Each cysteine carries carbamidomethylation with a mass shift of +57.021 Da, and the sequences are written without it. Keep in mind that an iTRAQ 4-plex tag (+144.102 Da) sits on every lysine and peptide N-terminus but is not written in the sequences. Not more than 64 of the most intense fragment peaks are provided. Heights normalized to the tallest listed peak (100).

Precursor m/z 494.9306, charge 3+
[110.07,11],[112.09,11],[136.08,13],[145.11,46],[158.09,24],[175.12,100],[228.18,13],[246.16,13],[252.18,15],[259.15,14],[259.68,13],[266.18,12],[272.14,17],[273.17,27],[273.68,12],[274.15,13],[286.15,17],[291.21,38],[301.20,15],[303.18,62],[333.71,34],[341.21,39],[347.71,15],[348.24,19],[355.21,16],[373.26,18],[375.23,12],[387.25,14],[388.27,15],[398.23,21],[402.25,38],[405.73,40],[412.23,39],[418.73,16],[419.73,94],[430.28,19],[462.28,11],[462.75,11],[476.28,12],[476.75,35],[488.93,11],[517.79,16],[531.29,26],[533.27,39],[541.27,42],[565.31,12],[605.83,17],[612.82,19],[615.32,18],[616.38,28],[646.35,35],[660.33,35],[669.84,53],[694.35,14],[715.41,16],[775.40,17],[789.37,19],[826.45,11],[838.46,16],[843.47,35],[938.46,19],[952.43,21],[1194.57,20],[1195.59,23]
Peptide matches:
#1 NKYEEEINR 0.99
Modifications: only the fixed ones | Chemical formula: C58[13C]6H103N17[15N]2O21 | Precursor error: -1.2 ppm | Intensity explained: 36% | Bonds covered: 7 of 8 | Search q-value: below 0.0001 | Protein match: Keratin, type II cytoskeletal 7 (Krt7, Q9DCV7) | Species: Mus musculus | Precursor neutral mass: 1481.770 Da | Order taken from the database: I7-N8
Fragment ions: 112.09 (Imm-R-NH3), 136.08 (Imm-Y), 145.11 (whole tag), 158.09 (y1-NH3), 175.12 (y1), 259.15 (b1), 266.18 (b2^2+), 272.14 (y2-NH3), 347.71 (b3^2+), 402.25 (y3), 412.23 (b4^2+), 476.75 (b5^2+), 488.93 (precursor-H2O^3+), 531.29 (y4), 541.27 (b6^2+), 565.31 (int(KYE)), 612.82 (y8^2+), 660.33 (y5), 694.35 (int(KYEE)), 789.37 (y6), 952.43 (y7)

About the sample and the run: The sample originates from Mus musculus. The enzyme used for digestion was trypsin. Measurements were performed with Q Exactive as the instrument.